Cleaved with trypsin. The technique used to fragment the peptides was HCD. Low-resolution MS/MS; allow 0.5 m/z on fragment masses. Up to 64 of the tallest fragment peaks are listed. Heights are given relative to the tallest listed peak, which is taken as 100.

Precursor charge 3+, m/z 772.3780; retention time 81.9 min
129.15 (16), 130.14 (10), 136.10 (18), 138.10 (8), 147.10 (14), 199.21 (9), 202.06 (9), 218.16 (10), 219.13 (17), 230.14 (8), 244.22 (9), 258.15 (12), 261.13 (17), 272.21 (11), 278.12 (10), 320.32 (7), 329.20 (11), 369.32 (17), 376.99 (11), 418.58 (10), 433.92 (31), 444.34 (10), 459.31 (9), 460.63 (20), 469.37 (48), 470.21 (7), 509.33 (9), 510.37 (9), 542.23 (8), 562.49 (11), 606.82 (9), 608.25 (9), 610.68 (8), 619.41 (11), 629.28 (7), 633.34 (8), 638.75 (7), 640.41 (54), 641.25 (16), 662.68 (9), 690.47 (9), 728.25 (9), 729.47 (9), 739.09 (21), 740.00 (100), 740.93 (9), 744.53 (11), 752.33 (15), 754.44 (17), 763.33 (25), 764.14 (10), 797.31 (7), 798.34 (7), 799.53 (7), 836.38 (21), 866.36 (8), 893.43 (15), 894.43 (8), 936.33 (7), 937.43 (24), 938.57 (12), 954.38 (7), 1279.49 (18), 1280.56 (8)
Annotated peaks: 272.21 y2, 369.32 y3, 836.38 y8, 893.43 y9, 1279.49 y12, 640.41 y12^2, 542.23 b6, 320.32 b7^2, 752.33 b8, 866.36 b9, 433.92 b9^2, 937.43 b10, 469.37 b10^2, 740.00 b15^2, 129.15 a1, 894.43 y9+i, 938.57 b10+i, 1280.56 y12+i
Peptide: RPGGSSPLNAVPC[+57.0215]EGPPGSEPPR
ID confidence: 99%
PTMs: carbamidomethylation on C13; Elemental formula: C97H155N31O33S; Error: -0.1 ppm; Share of listed intensity explained: 46%; Cleavages seen: 10 of 22; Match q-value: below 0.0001